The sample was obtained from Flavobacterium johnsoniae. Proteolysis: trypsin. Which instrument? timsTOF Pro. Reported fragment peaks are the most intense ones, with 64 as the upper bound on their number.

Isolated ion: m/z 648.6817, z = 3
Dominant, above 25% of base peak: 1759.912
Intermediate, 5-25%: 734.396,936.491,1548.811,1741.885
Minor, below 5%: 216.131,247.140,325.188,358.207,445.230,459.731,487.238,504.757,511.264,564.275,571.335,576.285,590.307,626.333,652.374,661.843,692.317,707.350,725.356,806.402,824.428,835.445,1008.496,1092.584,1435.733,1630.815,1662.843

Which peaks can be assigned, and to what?
358.207 = y3 +PNK | 571.335 = y5 +GR | 734.396 = y6 +Y | 835.445 = y7 +T | 936.491 = y8 +T | 1092.584 = y10 +GV | 590.307 = y11^2 +S | 1435.733 = y14 +NAA | 1548.811 = y15 +L | 1662.843 = y16 +N | 1759.912 = y17 +P | 1741.885 = y17-H2O | 325.188 = internal IPN

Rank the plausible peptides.
AIPNLNAASGVTTYGRPNK - 99%

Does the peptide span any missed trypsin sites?
No site was missed.

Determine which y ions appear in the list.
y3, y5, y6, y7, y8, y10, y11, y14, y15, y16 and y17.